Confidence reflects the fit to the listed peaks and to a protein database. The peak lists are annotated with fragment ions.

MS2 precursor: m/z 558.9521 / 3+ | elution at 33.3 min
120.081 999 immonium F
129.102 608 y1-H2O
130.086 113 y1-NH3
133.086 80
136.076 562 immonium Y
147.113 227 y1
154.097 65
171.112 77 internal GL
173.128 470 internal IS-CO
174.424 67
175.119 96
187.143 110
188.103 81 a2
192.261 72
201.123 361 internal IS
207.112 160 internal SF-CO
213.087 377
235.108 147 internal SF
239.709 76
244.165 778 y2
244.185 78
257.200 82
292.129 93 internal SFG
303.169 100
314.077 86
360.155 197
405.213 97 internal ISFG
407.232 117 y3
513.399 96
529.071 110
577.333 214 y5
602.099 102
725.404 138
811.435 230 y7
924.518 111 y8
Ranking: {"NTYDVSAISFGLYPK": "probable"}
Chemical formula: C78H115N17O24 | Error: +2.6 ppm | Cleavages seen: 6 of 14 | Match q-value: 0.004

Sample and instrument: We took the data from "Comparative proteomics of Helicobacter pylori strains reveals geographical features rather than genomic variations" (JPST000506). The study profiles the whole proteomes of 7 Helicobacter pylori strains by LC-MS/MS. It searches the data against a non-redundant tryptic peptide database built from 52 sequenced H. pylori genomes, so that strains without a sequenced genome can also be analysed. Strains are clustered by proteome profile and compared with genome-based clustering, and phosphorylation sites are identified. Cleavage enzyme: trypsin.